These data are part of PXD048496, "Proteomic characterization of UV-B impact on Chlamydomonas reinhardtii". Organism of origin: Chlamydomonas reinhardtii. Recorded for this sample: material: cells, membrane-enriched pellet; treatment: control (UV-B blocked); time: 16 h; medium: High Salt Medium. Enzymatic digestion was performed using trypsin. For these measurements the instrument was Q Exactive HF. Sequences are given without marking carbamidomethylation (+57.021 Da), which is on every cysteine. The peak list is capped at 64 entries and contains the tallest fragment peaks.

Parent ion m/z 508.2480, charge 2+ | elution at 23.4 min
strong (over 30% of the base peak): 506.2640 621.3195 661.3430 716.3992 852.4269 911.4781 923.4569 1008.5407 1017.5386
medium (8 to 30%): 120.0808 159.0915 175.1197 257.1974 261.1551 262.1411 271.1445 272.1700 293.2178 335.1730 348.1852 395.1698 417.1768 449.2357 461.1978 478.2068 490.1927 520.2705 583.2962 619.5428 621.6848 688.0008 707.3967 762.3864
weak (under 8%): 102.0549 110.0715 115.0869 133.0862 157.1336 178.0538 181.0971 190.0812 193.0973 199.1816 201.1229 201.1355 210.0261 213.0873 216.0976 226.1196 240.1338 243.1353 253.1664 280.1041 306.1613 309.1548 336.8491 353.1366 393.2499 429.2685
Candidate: [Gln->pyro-Glu]-QPWTATSNK, high, 95%
PTMs: cyclisation to pyroglutamate on the N-terminus
Chemical formula: C45H66N12O15
Theoretical neutral mass: 1014.4771 Da
Mass error: +4.3 ppm
Intensity explained: 15%
Backbone bonds with an ion: 5 of 8
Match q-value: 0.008
Residues whose order the peaks leave open: Q1-W3, N8-K9
What each peak is: y2+ (261.1551); y3+ (348.1852); y4+ (449.2357); y5+ (520.2705); y6+ (621.3195); b3+ (395.1698); b4-H2O+ (478.2068); a2+ (181.0971); Imm-W (159.0915)